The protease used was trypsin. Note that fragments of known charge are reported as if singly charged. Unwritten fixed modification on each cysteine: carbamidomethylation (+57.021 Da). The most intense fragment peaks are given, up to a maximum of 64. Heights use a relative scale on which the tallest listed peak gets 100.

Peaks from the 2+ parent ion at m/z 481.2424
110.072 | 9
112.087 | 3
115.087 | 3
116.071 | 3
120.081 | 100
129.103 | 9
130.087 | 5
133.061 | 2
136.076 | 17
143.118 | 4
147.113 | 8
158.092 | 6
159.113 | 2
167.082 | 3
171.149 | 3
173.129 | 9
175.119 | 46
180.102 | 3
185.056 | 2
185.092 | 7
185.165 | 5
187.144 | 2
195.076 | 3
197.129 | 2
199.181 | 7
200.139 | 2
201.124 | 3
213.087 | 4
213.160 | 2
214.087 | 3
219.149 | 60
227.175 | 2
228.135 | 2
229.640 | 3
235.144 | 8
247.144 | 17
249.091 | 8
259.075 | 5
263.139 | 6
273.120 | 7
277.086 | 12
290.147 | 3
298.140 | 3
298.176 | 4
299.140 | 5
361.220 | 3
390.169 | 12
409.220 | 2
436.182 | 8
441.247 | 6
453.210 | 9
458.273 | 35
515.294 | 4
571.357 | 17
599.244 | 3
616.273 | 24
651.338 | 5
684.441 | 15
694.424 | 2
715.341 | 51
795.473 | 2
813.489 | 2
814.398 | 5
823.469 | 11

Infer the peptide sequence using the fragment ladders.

The 2+ precursor at m/z 481.2424 corresponds to a neutral mass of 960.470 Da.

Reading the y ions from the C-terminus, with water plus a proton (19.018) as the start:
y1 175.119: +156.101 = R
y2 290.147: +115.028 = D
y3 453.210: +163.063 = Y
y4 616.273: +163.063 = Y
y5 715.341: +99.068 = V
Taking the last y ion from MH+ leaves 246.14 = possibly F + V

Result: {246.14}VYYDR, incomplete where a mass is shown.

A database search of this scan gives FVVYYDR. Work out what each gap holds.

- FV: calculated 246.137, observed 246.14
The whole peptide comes to 960.471 Da, against 960.470 measured.

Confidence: 0.99
Interpreted peaks:
  112.087 Imm-R-NH3
  120.081 Imm-F
  136.076 Imm-Y
  158.092 y1-NH3
  175.119 y1
  219.149 a2
  235.144 int VY-CO
  247.144 b2
  263.139 int VY
  273.120 y2-NH3
  290.147 y2
  436.182 y3-NH3
  453.210 y3
  599.244 y4-NH3
  616.273 y4
  715.341 y5